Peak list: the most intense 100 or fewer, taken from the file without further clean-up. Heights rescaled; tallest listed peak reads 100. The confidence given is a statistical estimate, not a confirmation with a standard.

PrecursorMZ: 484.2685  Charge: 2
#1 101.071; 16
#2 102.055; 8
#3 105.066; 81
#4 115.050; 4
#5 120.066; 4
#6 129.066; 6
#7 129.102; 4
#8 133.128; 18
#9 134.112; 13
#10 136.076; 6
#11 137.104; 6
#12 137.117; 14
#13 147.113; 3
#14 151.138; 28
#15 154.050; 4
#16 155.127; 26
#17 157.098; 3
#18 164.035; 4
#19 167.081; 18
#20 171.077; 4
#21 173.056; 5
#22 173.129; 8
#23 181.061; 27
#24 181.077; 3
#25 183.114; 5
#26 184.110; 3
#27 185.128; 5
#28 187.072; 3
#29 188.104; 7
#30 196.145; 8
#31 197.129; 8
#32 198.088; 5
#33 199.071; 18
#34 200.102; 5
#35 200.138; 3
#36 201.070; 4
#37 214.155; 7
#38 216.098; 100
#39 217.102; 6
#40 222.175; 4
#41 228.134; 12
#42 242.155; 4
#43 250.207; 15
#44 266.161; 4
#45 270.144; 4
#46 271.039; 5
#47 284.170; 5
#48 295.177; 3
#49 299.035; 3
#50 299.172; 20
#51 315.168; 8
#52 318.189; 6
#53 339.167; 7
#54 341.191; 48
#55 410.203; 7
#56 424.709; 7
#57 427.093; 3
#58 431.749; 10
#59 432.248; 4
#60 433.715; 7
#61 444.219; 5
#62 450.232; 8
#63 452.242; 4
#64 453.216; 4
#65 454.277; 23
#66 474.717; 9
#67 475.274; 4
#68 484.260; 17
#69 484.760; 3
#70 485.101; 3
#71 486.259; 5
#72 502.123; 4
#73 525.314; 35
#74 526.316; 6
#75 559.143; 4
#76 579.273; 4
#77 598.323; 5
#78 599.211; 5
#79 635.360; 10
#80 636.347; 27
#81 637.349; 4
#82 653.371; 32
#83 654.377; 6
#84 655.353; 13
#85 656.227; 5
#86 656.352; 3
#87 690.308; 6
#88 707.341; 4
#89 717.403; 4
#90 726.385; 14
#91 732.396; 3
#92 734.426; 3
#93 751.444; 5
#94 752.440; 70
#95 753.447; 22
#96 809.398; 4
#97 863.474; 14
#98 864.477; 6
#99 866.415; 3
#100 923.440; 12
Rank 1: SQVQAIGEK(+8), probability 99%
Monoisotopic mass: 966.5226 Da | Share of listed intensity explained: 53% | Cleavages seen: 7 of 8 | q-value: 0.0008 | Precursor neutral mass: 966.522 Da | Order not shown by the fragments: S1-Q2
Annotated peaks:
155.127,y1
284.170,y2
341.191,y3
454.277,y4
525.314,y5
653.371,y6
752.440,y7
216.098,b2
315.168,b3
137.117,y1-H2O
266.161,y2-H2O
635.360,y6-H2O
636.347,y6-NH3
734.426,y7-H2O
863.474,y8-NH3
431.749,y8-H2O^2+
198.088,b2-H2O
199.071,b2-NH3
188.104,a2
185.128,internal-AI
187.072,internal-GE
200.102,internal-QA
200.138,internal-QV-CO
228.134,internal-QV
299.172,internal-VQA
101.071,immonium Q
102.055,immonium E
217.102,b2 13C
432.248,y8-H2O^2+ 13C
526.316,y5 13C
637.349,y6-NH3 13C
654.377,y6 13C
753.447,y7 13C
864.477,y8-NH3 13C

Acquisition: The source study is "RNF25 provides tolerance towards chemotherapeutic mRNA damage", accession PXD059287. Sample: Homo sapiens. Experimental condition: strain: HAP1; material: cells; dose: 5 µM; time: 4 hours; extract: diGly (ubiquitin remnant) peptide enrichment. The digestion used trypsin. The instrument in this experiment was Q Exactive Plus; ions were fragmented by HCD.